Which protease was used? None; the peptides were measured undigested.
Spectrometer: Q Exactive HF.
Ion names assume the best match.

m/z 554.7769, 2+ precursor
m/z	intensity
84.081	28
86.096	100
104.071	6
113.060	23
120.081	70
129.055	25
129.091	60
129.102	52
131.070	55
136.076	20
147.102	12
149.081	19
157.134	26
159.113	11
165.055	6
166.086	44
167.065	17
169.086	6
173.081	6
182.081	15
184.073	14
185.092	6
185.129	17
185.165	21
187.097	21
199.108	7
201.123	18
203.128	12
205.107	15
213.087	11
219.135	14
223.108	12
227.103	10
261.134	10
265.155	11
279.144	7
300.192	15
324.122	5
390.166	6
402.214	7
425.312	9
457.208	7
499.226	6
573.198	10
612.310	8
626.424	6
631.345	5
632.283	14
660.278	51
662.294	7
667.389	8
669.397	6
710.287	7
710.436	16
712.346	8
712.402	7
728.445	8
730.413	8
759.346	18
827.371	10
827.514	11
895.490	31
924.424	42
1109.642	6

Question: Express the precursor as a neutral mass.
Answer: The neutral mass is 1107.539 Da, from (m/z − 1.00728) × 2.

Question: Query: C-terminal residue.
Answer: F, phenylalanine.

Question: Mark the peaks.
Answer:
166.086  y1 +F
265.155  y2 +V
402.214  y3 +H
712.346  y5 +FY
827.371  y6 +D
924.424  y7 +P
185.129  b2 +LA
157.134  a2
660.278  internal-PDFYH
759.346  internal-PDFYHV
86.096  L/I immonium
120.081  F immonium
136.076  Y immonium

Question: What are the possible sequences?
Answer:
- LAPDFYHVF, probability 99%